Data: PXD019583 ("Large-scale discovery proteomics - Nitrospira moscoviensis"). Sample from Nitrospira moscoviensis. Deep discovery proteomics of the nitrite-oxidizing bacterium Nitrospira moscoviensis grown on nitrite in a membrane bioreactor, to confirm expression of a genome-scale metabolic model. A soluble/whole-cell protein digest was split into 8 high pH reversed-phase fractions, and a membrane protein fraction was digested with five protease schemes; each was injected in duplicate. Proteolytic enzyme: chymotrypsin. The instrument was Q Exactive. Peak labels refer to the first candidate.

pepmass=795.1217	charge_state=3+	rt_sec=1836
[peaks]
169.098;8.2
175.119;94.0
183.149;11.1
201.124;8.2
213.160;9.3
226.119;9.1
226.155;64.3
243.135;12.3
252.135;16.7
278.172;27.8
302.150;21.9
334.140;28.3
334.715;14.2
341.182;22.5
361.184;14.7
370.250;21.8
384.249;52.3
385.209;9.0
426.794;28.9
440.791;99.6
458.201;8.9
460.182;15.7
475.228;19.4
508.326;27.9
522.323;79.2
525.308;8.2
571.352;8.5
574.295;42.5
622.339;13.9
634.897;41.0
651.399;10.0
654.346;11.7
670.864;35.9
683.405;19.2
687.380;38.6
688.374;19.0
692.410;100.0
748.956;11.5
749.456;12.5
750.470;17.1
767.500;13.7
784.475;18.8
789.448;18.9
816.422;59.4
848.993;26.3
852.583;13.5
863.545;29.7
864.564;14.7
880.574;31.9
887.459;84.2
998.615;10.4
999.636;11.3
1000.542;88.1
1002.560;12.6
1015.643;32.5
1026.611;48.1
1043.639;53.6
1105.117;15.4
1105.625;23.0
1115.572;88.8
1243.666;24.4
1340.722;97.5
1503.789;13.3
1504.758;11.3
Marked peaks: y1 = 175.119; int. IV = 213.160; int. PK = 226.155; int. IE = 243.135; b4^2+ = 278.172; b5^2+ = 334.715; int. PKD = 341.182; y3 = 361.184; b6^2+ = 384.249; b7^2+ = 440.791; y4-NH3 = 458.201; y4 = 475.228; b8^2+ = 522.323; int. PKDLA = 525.308; y5 = 574.295; y11^2+ = 622.339; b10^2+ = 634.897; b5-NH3 = 651.399; int. PKDLAE = 654.346; y12^2+ = 670.864; b11-H2O^2+ = 683.405; y6 = 687.380; b11^2+ = 692.410; b12^2+ = 748.956; b12^2+ isotope = 749.456; b6-NH3 = 750.470; b13^2+ = 784.475; precursor-NH3^3+ = 789.448; y7 = 816.422; b14^2+ = 848.993; a7 = 852.583; b7-NH3 = 863.545; b7 = 880.574; y8 = 887.459; y9 = 1000.542; a8 = 1015.643; b8-NH3 = 1026.611; b8 = 1043.639; b19^2+ = 1105.117; y19-NH3^2+ = 1105.625; y10 = 1115.572; y11 = 1243.666; y12 = 1340.722; y13 = 1503.789
Putative peptide: RRIEIVLYPKDLAEIVNADR
Est. probability: 99%
Not ruled out: none
Formula: C106H179N31O31
Monoisotopic mass: 2382.3383 Da
Mass error: +2.1 ppm
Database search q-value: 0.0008
Protein's organism: Nitrospira moscoviensis
Precursor neutral mass: 2382.343 Da